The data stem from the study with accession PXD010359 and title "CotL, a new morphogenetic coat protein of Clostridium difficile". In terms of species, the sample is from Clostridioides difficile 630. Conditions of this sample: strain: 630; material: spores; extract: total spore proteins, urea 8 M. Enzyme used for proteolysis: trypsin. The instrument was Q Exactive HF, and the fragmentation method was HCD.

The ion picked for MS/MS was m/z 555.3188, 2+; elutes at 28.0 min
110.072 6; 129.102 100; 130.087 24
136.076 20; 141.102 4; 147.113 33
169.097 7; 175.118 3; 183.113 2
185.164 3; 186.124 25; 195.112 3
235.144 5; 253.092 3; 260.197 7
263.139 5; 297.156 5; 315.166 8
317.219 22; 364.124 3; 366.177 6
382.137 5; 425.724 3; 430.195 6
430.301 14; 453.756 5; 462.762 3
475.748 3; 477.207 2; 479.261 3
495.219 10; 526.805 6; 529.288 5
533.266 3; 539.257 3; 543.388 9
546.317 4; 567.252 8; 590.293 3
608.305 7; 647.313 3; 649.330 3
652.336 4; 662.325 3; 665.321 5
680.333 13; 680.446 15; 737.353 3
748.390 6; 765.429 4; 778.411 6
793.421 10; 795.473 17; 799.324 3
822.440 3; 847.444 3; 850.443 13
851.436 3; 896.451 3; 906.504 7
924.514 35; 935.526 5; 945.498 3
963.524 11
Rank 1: GKEDHLIGLK
How sure: 0.99
Modified residues: none
Elemental formula: C49H84N14O15
Monoisotopic mass: 1108.6241 Da
Precursor mass error: -0.9 ppm
Bonds covered: 9 of 9
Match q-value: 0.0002
Organism: Clostridioides difficile
Precursor neutral mass: 1108.623 Da
Order not fixed by the main ion series: none
Identified fragments: 110.072 = imm H, 129.102 = y1-H2O, 130.087 = y1-NH3, 147.113 = y1, 169.097 = b2-NH3, 186.124 = b2, 253.092 = int. DH, 260.197 = y2, 297.156 = b3-H2O, 315.166 = b3, 317.219 = y3, 364.124 = int. EDH-H2O, 366.177 = int. DHL, 382.137 = int. EDH, 425.724 = b8(2+), 430.195 = b4, 430.301 = y4, 453.756 = y8-H2O(2+), 462.762 = y8(2+), 479.261 = int. DHLI, 495.219 = int. EDHL, 526.805 = y9(2+), 539.257 = a5, 543.388 = y5, 546.317 = precursor-H2O(2+), 567.252 = b5, 662.325 = b6-H2O, 680.333 = b6, 680.446 = y6, 765.429 = a7, 793.421 = b7, 795.473 = y7, 850.443 = b8, 906.504 = y8-H2O, 924.514 = y8, 935.526 = a9, 963.524 = b9